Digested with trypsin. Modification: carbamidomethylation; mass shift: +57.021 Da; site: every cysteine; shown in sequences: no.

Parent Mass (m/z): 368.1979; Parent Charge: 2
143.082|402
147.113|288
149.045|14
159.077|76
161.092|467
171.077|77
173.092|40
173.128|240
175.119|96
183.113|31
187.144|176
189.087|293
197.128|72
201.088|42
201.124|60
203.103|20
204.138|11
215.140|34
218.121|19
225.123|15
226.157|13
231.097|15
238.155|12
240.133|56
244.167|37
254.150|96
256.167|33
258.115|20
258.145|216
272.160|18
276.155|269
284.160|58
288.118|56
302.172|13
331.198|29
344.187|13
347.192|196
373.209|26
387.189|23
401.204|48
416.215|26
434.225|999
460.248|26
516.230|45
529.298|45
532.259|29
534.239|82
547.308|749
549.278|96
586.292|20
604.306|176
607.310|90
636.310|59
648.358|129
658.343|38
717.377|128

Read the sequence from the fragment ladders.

Precursor record: m/z 368.1979 | charge 2+ | neutral mass 734.381 Da.

Start at 19.018 (water plus a proton) and follow the y series from the C-terminus:
y1 147.113: +128.095 = K
y2 276.155: +129.042 = E
y3 347.192: +71.037 = A
y4 434.225: +87.033 = S
y5 547.308: +113.083 = L/I
y6 648.358: +101.050 = T
Spacing between the final y ion and MH+: 87.03 = S

b ions read from the N-terminal end; the starting point is a proton (1.007):
b2 189.087: +188.080 = a gap (could be G + M, or S + T, in either order)
b3 302.172: +113.085 = L/I

Match: STISAEK, calculated mass 734.381 Da. The masses do not tell L from I, so that choice is not read from the ladders.

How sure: 99%
Labelled peaks: 147.113 y1+ | 159.077 internal SA | 161.092 a2+ | 171.077 b2-H2O+ | 173.092 internal AE-CO | 173.128 internal IS-CO | 183.113 internal IS-H2O | 187.144 internal TI-CO | 189.087 b2+ | 197.128 internal TI-H2O | 201.088 internal AE | 201.124 internal IS | 215.140 internal TI | 254.150 internal ISA-H2O | 258.145 y2-H2O+ | 272.160 internal ISA | 276.155 y2+ | 284.160 b3-H2O+ | 288.118 internal SAE | 302.172 b3+ | 347.192 y3+ | 373.209 internal TISA | 401.204 internal ISAE | 416.215 y4-H2O+ | 434.225 y4+ | 529.298 y5-H2O+ | 547.308 y5+ | 648.358 y6+